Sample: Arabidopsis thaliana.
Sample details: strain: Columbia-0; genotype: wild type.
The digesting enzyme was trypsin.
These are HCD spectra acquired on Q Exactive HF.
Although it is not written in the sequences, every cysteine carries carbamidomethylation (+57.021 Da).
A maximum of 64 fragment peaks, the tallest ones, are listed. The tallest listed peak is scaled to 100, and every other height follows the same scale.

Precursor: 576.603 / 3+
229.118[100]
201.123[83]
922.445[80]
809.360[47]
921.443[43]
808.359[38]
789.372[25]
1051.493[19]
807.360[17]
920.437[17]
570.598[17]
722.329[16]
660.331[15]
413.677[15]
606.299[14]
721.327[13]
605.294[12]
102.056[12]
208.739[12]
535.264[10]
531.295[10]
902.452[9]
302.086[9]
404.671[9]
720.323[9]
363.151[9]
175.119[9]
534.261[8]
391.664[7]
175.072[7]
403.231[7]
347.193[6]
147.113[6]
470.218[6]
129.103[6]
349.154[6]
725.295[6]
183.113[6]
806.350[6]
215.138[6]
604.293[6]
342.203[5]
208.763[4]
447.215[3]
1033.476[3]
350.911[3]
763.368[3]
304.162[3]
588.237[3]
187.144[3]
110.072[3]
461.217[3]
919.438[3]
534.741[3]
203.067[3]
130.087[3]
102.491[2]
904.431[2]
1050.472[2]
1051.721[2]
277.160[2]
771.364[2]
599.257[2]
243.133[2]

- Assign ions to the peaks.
  E immonium (102.056); H immonium (110.072); a2 (175.072); y1 (175.119); b2 (203.067); y2 (304.162); b6++ (363.151); y3 (403.231); b7-H2O++ (404.671); b7++ (413.677); b8-H2O++ (461.217); b8++ (470.218); y4 (531.295); b9++ (534.741); p-H2O+++ (570.598); b5 (588.237); b10++ (599.257); y5 (660.331); b6 (725.295); y12++ (763.368); y6-H2O (771.364); y6 (789.372); y7 (902.452); b9-H2O (1050.472)

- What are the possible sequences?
  1. DSNDRHTLEEQVER (0.99)

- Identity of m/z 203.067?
  The signal at m/z 203.067 is annotated b2: the first 2 residues (DS), charge 1+.

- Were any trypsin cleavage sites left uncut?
  1; cleavage was missed after R5.

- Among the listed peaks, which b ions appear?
  b2, b5, b6, b7, b8, b9 and b10.